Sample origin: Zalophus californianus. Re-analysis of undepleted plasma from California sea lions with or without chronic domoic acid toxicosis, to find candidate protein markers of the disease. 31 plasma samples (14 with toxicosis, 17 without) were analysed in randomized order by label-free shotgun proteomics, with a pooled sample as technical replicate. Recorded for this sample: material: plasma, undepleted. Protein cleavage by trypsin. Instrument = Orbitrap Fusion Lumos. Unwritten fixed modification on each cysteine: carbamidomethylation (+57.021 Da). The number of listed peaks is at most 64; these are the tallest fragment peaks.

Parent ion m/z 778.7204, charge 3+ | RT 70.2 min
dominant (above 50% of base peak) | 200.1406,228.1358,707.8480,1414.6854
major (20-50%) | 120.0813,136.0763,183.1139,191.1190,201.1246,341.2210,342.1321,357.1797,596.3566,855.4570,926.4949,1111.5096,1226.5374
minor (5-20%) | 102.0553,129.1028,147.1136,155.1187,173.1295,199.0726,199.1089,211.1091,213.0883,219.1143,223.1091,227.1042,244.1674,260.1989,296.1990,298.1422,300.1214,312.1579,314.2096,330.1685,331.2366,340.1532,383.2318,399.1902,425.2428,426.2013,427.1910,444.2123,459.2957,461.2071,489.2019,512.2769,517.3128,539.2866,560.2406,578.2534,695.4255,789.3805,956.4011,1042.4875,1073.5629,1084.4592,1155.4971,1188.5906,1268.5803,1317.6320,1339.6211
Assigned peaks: y1 at 147.1136; y2 at 260.1989; y3 at 331.2366; y4 at 459.2957; y5 at 596.3566; y6 at 695.4255; y7 at 855.4570; y8 at 926.4949; y9 at 1073.5629; y10 at 1188.5906; y11 at 1317.6320; y12 at 1414.6854; y12(2+) at 707.8480; y13(2+) at 789.3805; b2 at 228.1358; b3 at 357.1797; b4 at 444.2123; y1-H2O at 129.1028; y3-NH3 at 314.2096; b2-NH3 at 211.1091; b3-NH3 at 340.1532; b4-H2O at 426.2013; b5-H2O at 539.2866; a2 at 200.1406; SL-CO internal at 173.1295; SL-H2O internal at 183.1139; FA-CO internal at 191.1190; PE-CO internal at 199.1089; SL internal at 201.1246; FA internal at 219.1143; PE internal at 227.1042; LES-H2O internal at 312.1579; LES internal at 330.1685; PED internal at 342.1321; PEDF internal at 489.2019; PEDFA internal at 560.2406; E immonium at 102.0553; F immonium at 120.0813; Y immonium at 136.0763
Call: NLESLLSYPEDFACVHQALK
Confidence: 99%
Modified residues: only the fixed ones | Chemical formula: C104H160N26O33S | Calculated mass: 2333.1362 Da | Intensity explained: 72% | Cleavages seen: 16 of 19 | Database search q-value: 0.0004 | Protein: Plasma protease C1 inhibitor (SERPING1, A0A6J2BVP3) | Protein positions: 168-187 | Precursor neutral mass: 2333.139 Da